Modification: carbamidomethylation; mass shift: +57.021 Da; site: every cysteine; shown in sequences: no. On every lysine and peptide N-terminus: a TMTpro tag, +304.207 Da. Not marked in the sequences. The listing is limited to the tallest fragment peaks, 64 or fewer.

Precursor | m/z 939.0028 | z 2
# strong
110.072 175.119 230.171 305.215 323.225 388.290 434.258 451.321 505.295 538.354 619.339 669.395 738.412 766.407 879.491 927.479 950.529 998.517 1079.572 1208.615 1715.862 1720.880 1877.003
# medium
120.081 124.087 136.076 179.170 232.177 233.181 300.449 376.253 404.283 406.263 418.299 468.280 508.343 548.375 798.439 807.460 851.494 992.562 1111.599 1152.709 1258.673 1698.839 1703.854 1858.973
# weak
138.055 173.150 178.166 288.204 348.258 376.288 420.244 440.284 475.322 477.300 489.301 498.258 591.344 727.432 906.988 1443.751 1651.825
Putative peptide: EANFLAEEMSK
Probability: 99%
Calculated mass: 1875.9897 Da | Precursor mass error: +0.7 ppm | Taxon: Homo sapiens | Measured neutral mass: 1875.991 Da
Peaks accounted for: 451.321 y1 | 1877.003 p | 766.407 b4 | 305.215 whole tag | 434.258 b1 | 879.491 b5 | 619.339 b3 | 998.517 y6 | 950.529 b6 | 538.354 y2 | 1208.615 b8 | 1079.572 b7 | 738.412 a4 | 927.479 y5 | 669.395 y3 | 505.295 b2 | 798.439 y4 | 1111.599 y7 | 406.263 a1 | 120.081 immonium F | 851.494 a5 | 1258.673 y8 | 1443.751 y10 | 591.344 a3 | 477.300 a2

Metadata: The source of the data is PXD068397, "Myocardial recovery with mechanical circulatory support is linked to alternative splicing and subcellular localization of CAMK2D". The sample was taken from Homo sapiens. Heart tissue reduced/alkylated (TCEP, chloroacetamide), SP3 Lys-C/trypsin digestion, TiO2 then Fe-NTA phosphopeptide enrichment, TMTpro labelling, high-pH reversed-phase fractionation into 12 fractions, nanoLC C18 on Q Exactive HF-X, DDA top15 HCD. Proteins were subjected to digestion with trypsin. Instrument for these spectra: Q Exactive HF-X. Processing: isotope clusters collapsed and converted to charge 1; other peaks left as measured.